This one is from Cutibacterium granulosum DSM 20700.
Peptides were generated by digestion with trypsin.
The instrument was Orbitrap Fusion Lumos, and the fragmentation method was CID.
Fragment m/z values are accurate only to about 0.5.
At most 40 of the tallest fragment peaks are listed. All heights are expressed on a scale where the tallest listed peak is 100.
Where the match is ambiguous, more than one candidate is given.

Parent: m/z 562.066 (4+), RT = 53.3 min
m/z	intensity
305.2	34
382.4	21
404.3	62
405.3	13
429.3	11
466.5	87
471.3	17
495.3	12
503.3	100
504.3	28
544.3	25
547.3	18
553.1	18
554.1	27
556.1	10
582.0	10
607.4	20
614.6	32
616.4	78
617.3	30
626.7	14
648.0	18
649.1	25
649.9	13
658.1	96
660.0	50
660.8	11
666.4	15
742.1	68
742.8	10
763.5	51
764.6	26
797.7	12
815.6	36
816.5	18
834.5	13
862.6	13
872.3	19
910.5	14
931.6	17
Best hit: TGIIHTPHGDIATPAFIVVGTK
Estimated confidence: firm, 99%
Formula: C103H165N27O29
Share of listed intensity explained: 72%
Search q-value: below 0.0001
Protein: Queuine tRNA-ribosyltransferase (tgt, U1F3M0)
Position in protein: 18-39
Species: Cutibacterium granulosum
Residues the ladder does not order: T1-H5, T6-H8, D10-A12, G20-K22
Fragment ions: 305.2 y3, 382.4 y7++, 404.3 y4, 405.3 y4 13C, 429.3 b8++, 466.5 y9++, 495.3 b15+++, 503.3 y5, 582.0 b17+++, 607.4 b12++, 616.4 y6, 617.3 y6 13C, 648.0 b19+++, 649.1 b13-H2O++, 658.1 b13++, 666.4 y13++, 742.1 b15++, 763.5 y7, 764.6 y7 13C, 815.6 b16++, 834.5 y8, 862.6 y17++, 931.6 y9